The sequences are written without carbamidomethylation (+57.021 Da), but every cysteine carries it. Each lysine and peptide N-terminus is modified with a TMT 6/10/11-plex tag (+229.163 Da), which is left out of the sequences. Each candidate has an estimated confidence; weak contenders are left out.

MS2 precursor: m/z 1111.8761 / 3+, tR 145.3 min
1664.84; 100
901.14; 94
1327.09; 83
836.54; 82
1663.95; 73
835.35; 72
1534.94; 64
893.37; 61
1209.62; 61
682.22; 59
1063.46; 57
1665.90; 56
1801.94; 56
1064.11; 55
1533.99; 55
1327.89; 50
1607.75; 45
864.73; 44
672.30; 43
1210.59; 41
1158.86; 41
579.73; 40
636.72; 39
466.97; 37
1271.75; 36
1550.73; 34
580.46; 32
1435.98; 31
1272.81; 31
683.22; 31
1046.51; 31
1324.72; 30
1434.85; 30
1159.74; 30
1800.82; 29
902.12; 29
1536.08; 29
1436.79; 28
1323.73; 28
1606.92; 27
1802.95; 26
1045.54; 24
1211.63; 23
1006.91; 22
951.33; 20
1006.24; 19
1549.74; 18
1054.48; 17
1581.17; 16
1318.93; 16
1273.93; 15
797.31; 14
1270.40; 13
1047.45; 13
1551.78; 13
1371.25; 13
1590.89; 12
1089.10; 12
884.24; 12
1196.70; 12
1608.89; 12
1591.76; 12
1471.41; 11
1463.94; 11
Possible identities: {"EGQQYPLILYVHGGPENPWEDSWSFR": 0.99}
Mods: only the fixed ones; Elemental formula: C152[13C]4H218N37[15N]O44; Matched intensity: 53%; Bond coverage: 14 of 25; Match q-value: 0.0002; Protein: Dipeptidyl-peptidase 4 (PAPYR_119, A0ABQ8UZB7); Taxon: Paratrimastix pyriformis; Neutral mass: 3332.606 Da; Residues the ladder does not order: E1-Q4, P6-L7, P15-E16, P18-E20, S22-R26
Ions assigned:
1664.84; 100 none
901.14; 94 y(15)^2
1327.09; 83 b(21)^2
836.54; 82 none
1663.95; 73 y(14)
835.35; 72 b(5)
1534.94; 64 b(11) 13C
893.37; 61 b(14)^2
1209.62; 61 y(9)
682.22; 59 y(5)
1063.46; 57 b(17)^2
1665.90; 56 none
1801.94; 56 none
1064.11; 55 none
1533.99; 55 b(11)
1327.89; 50 none
1607.75; 45 none
864.73; 44 b(13)^2
672.30; 43 b(4)
1210.59; 41 y(9) 13C
1158.86; 41 b(8)
579.73; 40 none
636.72; 39 none
466.97; 37 none
1271.75; 36 b(9)
1550.73; 34 none
580.46; 32 none
1435.98; 31 b(10) 13C
1272.81; 31 b(9) 13C
683.22; 31 y(5) 13C
1046.51; 31 none
1324.72; 30 none
1434.85; 30 b(10)
1159.74; 30 b(8) 13C
1800.82; 29 y(15)
902.12; 29 none
1536.08; 29 none
1436.79; 28 none
1323.73; 28 y(10)
1606.92; 27 y(13)
1802.95; 26 none
1045.54; 24 b(7)
1211.63; 23 none
1006.91; 22 none
951.33; 20 none
1006.24; 19 b(16)^2
1549.74; 18 y(12)
1054.48; 17 none
1581.17; 16 none
1318.93; 16 none
1273.93; 15 none
797.31; 14 y(6)
1270.40; 13 none
1047.45; 13 none
1551.78; 13 none
1371.25; 13 none
1590.89; 12 none
1089.10; 12 none
884.24; 12 b(14)-H2O^2
1196.70; 12 none
1608.89; 12 none
1591.76; 12 none
1471.41; 11 none
1463.94; 11 none

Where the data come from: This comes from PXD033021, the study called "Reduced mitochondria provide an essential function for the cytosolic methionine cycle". The sample under study is from Paratrimastix pyriformis. Conditions of this sample: material: cells; tmt channels: differential centrifugation subcellular fractions (LOPIT). The enzyme used for digestion was trypsin. Fragment spectra were generated by CID and measured on Orbitrap Fusion. Low-resolution MS/MS; allow 0.5 m/z on fragment masses.